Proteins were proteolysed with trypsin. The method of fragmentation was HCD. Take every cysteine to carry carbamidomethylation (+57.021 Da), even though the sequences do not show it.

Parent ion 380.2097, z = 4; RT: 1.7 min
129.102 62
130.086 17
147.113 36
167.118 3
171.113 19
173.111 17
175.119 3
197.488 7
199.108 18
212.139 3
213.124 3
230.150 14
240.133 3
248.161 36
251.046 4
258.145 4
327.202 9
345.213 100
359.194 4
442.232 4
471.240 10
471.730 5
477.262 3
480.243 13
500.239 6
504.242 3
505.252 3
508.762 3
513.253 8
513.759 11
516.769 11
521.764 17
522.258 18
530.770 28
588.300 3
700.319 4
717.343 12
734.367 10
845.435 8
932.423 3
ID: KTETQEKNTLPTK
Estimated probability: 99%
Modified residues: none
Chemical formula: C64H112N18O24
Calculated mass: 1516.8097 Da
Error: +0.0 ppm
Bond coverage: 10 of 12
Observed mass: 1516.810 Da
Residues whose order the peaks leave open: K1-T2, T4-Q5
Peak identities:
y1	147.113
y2	248.161
y3	345.213
y3^2	173.111
b2	230.150
b3	359.194
b5	588.300
b6	717.343
b7	845.435
b8^2	480.243
b9^2	530.770
y1-H2O	129.102
y1-NH3	130.086
y3-H2O	327.202
b2-H2O	212.139
b2-NH3	213.124
b4-H2O	442.232
b6-NH3	700.319
b8-H2O^2	471.240
b8-NH3^2	471.730
b9-H2O^2	521.764
b9-NH3^2	522.258
int. PT-CO	171.113
int. PT	199.108
int. EK-H2O	240.133
int. EK	258.145